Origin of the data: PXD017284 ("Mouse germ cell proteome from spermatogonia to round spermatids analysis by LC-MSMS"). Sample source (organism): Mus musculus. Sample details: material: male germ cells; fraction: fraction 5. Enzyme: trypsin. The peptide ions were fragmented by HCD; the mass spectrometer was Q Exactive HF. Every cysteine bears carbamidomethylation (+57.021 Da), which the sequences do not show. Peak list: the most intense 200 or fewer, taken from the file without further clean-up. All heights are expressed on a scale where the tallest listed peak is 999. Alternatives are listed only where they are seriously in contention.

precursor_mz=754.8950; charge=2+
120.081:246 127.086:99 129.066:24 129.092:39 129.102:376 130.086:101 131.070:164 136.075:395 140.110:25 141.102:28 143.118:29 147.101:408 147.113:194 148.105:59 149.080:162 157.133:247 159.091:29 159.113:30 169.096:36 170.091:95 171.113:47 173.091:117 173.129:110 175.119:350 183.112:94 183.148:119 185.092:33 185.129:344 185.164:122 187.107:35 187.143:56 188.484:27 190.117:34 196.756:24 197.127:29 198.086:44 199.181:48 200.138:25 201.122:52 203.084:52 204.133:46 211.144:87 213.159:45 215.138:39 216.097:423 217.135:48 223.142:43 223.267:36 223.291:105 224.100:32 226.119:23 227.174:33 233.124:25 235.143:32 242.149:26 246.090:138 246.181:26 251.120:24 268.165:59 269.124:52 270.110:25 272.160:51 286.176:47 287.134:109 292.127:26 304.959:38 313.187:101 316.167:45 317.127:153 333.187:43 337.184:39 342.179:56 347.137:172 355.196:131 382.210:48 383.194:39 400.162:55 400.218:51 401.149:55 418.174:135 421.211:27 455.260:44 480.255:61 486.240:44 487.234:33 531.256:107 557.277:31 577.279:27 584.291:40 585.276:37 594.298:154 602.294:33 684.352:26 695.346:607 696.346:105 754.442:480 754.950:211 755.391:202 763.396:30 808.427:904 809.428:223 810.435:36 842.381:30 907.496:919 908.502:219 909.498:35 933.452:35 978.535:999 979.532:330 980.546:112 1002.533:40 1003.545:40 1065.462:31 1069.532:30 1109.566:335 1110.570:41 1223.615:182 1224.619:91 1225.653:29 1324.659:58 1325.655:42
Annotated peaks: y1 +R (175.12) | y3 +SA (333.19) | y4 +F (480.26) | y5 +N (594.30) | y6 +T (695.35) | y7 +I (808.43) | y8 +V (907.50) | y9 +A (978.54) | y10 +M (1109.57) | y11 +N (1223.62) | y12 +T (1324.66) | b2 +LA (185.13) | b3 +T (286.18) | b4 +N (400.22) | b5 +M (531.26) | b6 +A (602.29) | b3-H2O (268.17) | b4-H2O (382.21) | b4-NH3 (383.19) | b6-H2O (584.29) | a2 (157.13) | internal AV-CO (143.12) | internal AV (171.11) | internal AT (173.09) | internal VI-CO (185.16) | internal IT-CO (187.14) | internal IT-H2O (197.13) | internal TN-H2O (198.09) | internal MA (203.08) | internal VI (213.16) | internal IT (215.14) | internal TN (216.10) | internal NM (246.09) | internal ATN-H2O (269.12) | internal ATN (287.13) | internal NMA (317.13) | internal TNM (347.14) | internal ATNM (418.17) | Imm-F (120.08) | y6 iso1 (696.35) | y7 iso1 (809.43) | y7 iso2 (810.44) | y8 iso1 (908.50) | y8 iso2 (909.50) | y9 iso1 (979.53) | y10 iso1 (1110.57) | y11 iso1 (1224.62) | y12 iso1 (1325.66)
Potential peptides:
1) LATNMAVITNFSAR - very high, 99%
Modified residues: none
Calculated monoisotopic mass: 1507.7817 Da
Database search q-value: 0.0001
Protein: Vacuolar protein sorting-associated protein 51 homolog (Vps51, Q3UVL4)
Position in protein: 139-152
Organism: Mus musculus
Precursor neutral mass: 1507.775 Da
Stretches of unproven order: L1-A2, S12-A13